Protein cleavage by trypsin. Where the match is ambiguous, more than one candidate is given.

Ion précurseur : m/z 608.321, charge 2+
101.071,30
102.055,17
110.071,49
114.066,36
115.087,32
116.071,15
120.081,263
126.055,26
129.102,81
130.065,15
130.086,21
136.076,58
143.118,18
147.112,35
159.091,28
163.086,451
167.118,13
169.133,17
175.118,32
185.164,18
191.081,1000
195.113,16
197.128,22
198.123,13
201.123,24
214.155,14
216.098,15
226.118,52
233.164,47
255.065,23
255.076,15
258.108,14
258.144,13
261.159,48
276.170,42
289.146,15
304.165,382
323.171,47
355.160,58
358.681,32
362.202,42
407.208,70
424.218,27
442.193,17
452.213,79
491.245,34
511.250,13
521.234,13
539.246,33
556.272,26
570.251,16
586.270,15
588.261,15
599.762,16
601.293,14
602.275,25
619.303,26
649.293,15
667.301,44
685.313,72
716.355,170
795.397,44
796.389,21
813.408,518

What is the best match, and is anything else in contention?
* [Carbamyl]-FLVPPQESQK (90%)

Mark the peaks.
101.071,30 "Q immonium"
102.055,17 "E immonium"
110.071,49 "n/a"
114.066,36 "n/a"
115.087,32 "n/a"
116.071,15 "n/a"
120.081,263 "F immonium"
126.055,26 "n/a"
129.102,81 "y1-H2O"
130.065,15 "n/a"
130.086,21 "y1-NH3"
136.076,58 "n/a"
143.118,18 "n/a"
147.112,35 "y1"
159.091,28 "n/a"
163.086,451 "a1"
167.118,13 "int. PP-CO"
169.133,17 "int. VP-CO"
175.118,32 "n/a"
185.164,18 "n/a"
191.081,1000 "b1"
195.113,16 "int. PP"
197.128,22 "int. VP"
198.123,13 "int. PQ-CO"
201.123,24 "n/a"
214.155,14 "n/a"
216.098,15 "int. SQ"
226.118,52 "int. PQ"
233.164,47 "n/a"
255.065,23 "n/a"
255.076,15 "n/a"
258.108,14 "int. QE"
258.144,13 "y2-NH3"
261.159,48 "n/a"
276.170,42 "a2"
289.146,15 "n/a"
304.165,382 "b2"
323.171,47 "int. PPQ"
355.160,58 "int. PQE"
358.681,32 "y6²⁺"
362.202,42 "y3"
407.208,70 "y7²⁺"
424.218,27 "n/a"
442.193,17 "int. PQES"
452.213,79 "int. PPQE"
491.245,34 "y4"
511.250,13 "n/a"
521.234,13 "n/a"
539.246,33 "int. PPQES"
556.272,26 "n/a"
570.251,16 "int. PQESQ"
586.270,15 "n/a"
588.261,15 "n/a"
599.762,16 "n/a"
601.293,14 "y5-H2O"
602.275,25 "y5-NH3"
619.303,26 "y5"
649.293,15 "n/a"
667.301,44 "int. PPQESQ"
685.313,72 "n/a"
716.355,170 "y6"
795.397,44 "y7-H2O"
796.389,21 "y7-NH3"
813.408,518 "y7"

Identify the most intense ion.
The identity of the m/z 191.081 peak is b1: the first residue (F), charge 1+.

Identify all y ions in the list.
y1, y3, y4, y5, y6 and y7.

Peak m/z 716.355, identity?
m/z 716.355: y6, the last 6 residues (PQESQK), charge 1+.